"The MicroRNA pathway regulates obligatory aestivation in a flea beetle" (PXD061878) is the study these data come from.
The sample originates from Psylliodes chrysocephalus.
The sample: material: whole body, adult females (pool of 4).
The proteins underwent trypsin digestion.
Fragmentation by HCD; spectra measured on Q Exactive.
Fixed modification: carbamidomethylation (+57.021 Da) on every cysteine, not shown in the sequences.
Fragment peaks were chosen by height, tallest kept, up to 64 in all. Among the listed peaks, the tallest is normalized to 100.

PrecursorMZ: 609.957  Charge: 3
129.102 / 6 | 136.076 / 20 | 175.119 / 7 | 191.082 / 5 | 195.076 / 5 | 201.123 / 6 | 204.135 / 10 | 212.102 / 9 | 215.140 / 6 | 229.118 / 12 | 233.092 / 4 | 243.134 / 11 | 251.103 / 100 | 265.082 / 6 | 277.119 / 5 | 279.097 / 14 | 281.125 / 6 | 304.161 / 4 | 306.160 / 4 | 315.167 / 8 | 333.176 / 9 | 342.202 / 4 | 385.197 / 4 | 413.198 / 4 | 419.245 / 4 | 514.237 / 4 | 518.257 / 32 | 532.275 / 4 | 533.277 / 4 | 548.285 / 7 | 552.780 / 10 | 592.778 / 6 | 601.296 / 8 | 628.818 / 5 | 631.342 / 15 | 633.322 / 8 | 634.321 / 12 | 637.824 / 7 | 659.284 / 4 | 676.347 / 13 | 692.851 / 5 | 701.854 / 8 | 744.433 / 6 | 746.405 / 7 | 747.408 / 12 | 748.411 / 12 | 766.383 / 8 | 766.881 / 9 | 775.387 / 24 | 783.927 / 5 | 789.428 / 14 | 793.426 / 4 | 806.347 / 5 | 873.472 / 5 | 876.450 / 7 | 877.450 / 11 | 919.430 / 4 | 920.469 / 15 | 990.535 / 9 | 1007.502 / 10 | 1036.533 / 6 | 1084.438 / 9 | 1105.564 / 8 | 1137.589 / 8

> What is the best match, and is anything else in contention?
DYFGAHTYELLGQEGK
Conf.: confident
Alternative assignments: nothing close

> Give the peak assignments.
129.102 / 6 y1-H2O | 136.076 / 20 Imm-Y | 175.119 / 7 n/a | 191.082 / 5 n/a | 195.076 / 5 n/a | 201.123 / 6 n/a | 204.135 / 10 y2 | 212.102 / 9 n/a | 215.140 / 6 internal-EL-CO | 229.118 / 12 n/a | 233.092 / 4 n/a | 243.134 / 11 internal-EL | 251.103 / 100 a2 | 265.082 / 6 n/a | 277.119 / 5 n/a | 279.097 / 14 b2 | 281.125 / 6 n/a | 304.161 / 4 n/a | 306.160 / 4 n/a | 315.167 / 8 y3-H2O | 333.176 / 9 y3 | 342.202 / 4 n/a | 385.197 / 4 n/a | 413.198 / 4 n/a | 419.245 / 4 n/a | 514.237 / 4 n/a | 518.257 / 32 y5 | 532.275 / 4 n/a | 533.277 / 4 n/a | 548.285 / 7 n/a | 552.780 / 10 n/a | 592.778 / 6 n/a | 601.296 / 8 n/a | 628.818 / 5 y11-H2O++ | 631.342 / 15 y6 | 633.322 / 8 n/a | 634.321 / 12 n/a | 637.824 / 7 y11++ | 659.284 / 4 n/a | 676.347 / 13 n/a | 692.851 / 5 y13-H2O++ | 701.854 / 8 y13++ | 744.433 / 6 y7 | 746.405 / 7 n/a | 747.408 / 12 n/a | 748.411 / 12 n/a | 766.383 / 8 y14-H2O++ | 766.881 / 9 y14-NH3++ | 775.387 / 24 y14++ | 783.927 / 5 n/a | 789.428 / 14 n/a | 793.426 / 4 n/a | 806.347 / 5 n/a | 873.472 / 5 y8 | 876.450 / 7 n/a | 877.450 / 11 n/a | 919.430 / 4 n/a | 920.469 / 15 n/a | 990.535 / 9 n/a | 1007.502 / 10 n/a | 1036.533 / 6 y9 | 1084.438 / 9 b9 | 1105.564 / 8 n/a | 1137.589 / 8 y10
Another precursor seems to contribute: LDLELTVEER/2 at m/z 608.82, with 175.119 -> y1, 229.118 -> b2, 304.161 -> y2, 342.202 -> b3, 532.275 -> y4, 633.322 -> y5, 746.405 -> y6